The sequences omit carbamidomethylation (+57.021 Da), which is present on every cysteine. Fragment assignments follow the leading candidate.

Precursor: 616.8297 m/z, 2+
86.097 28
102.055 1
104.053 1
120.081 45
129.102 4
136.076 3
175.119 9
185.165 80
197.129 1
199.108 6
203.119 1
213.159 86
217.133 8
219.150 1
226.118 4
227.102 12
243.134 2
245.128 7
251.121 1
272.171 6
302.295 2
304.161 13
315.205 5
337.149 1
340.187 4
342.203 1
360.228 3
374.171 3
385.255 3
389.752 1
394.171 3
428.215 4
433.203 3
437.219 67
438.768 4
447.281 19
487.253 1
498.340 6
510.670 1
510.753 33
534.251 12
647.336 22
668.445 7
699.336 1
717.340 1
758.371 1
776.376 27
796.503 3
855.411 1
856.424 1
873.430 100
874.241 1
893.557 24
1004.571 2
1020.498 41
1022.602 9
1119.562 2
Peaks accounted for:
175.119  y1
304.161  y2
433.203  y3
534.251  y4
647.336  y5
776.376  y6
873.430  y7
437.219  y7++
1020.498  y8
510.753  y8++
1119.562  y9
213.159  b2
360.228  b3
758.371  y6-H2O
428.215  y7-H2O++
185.165  a2
199.108  PE-CO internal
217.133  FP-CO internal
227.102  PE internal
243.134  EL internal
245.128  FP internal
340.187  PEL internal
374.171  FPE internal
487.253  FPEL internal
86.097  imm L/I
102.055  imm E
120.081  imm F
Interpretation: LVFPELTEER
Confidence in the match: 99%
Runners-up: n/a
Modified residues: none
Chemical formula: C56H89N13O18
Monoisotopic mass: 1231.6449 Da
Error: -0.0 ppm
Intensity explained: 84%
Precursor neutral mass: 1231.645 Da
Stretches of unproven order: none

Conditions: Cleaved with trypsin.